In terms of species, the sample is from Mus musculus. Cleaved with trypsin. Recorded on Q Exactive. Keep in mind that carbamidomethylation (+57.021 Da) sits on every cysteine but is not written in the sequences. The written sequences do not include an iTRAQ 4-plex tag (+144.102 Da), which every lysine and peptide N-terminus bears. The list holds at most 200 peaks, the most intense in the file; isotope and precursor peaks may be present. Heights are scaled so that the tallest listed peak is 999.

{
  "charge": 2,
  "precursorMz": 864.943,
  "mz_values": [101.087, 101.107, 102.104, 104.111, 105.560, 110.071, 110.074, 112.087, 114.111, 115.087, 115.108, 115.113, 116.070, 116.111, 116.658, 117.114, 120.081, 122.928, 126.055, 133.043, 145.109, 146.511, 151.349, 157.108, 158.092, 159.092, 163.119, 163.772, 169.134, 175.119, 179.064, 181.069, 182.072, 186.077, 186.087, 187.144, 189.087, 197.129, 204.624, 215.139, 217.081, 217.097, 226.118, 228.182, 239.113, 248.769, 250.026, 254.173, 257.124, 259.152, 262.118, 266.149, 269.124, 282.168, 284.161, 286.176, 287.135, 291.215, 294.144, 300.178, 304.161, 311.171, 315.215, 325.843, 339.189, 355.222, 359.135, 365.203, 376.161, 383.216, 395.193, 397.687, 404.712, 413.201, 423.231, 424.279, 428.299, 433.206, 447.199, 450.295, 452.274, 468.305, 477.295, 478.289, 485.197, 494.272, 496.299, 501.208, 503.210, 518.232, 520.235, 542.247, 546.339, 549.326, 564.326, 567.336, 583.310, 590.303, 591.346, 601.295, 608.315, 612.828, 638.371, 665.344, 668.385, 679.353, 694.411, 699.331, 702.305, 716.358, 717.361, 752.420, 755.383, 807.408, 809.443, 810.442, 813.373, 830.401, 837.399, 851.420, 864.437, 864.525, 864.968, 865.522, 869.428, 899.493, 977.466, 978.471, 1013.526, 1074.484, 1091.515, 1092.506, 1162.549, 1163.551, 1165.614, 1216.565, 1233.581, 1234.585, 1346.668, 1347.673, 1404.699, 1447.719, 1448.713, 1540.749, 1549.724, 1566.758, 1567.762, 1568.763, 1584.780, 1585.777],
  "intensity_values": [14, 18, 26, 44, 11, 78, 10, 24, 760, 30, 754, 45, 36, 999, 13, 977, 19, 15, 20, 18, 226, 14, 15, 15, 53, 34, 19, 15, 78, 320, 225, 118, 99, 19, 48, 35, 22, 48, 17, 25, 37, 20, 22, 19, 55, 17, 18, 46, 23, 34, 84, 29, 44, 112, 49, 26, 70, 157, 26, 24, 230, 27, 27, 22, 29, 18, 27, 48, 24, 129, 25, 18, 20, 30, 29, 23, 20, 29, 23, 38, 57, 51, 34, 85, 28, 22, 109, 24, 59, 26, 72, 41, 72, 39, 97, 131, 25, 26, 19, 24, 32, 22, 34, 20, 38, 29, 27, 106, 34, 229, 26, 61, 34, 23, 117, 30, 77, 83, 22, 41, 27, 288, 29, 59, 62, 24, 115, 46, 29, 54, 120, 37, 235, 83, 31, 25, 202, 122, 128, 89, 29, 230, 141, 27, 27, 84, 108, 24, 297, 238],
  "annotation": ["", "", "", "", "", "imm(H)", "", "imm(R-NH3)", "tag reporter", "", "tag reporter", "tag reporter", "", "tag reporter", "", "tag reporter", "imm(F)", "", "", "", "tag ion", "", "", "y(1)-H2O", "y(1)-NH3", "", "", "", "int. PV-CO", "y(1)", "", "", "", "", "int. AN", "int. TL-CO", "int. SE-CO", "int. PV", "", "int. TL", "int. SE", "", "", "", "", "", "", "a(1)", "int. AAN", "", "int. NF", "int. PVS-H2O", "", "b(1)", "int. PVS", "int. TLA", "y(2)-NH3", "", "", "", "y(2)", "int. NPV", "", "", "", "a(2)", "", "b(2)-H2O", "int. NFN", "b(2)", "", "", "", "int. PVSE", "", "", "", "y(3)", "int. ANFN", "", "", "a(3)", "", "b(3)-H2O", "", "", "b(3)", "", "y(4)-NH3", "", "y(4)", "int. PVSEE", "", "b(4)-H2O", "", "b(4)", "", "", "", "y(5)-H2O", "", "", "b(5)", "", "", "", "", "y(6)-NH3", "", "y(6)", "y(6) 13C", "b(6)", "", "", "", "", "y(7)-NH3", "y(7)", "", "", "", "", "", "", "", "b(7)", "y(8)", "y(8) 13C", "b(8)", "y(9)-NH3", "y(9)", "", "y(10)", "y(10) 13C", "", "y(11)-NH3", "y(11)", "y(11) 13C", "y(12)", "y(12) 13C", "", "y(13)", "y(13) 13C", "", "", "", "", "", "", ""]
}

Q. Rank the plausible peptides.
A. HTLAANFNPVSEER - very strong

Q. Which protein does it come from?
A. Cation-dependent mannose-6-phosphate receptor (M6pr, P24668), residues 149 to 162.

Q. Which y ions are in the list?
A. y1, y2, y3, y4, y6, y7, y8, y9, y10, y11, y12 and y13.

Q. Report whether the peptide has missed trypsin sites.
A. It has none.

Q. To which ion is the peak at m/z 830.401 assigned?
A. m/z 830.401 represents y(7), namely the last 7 residues (NPVSEER), charge 1+.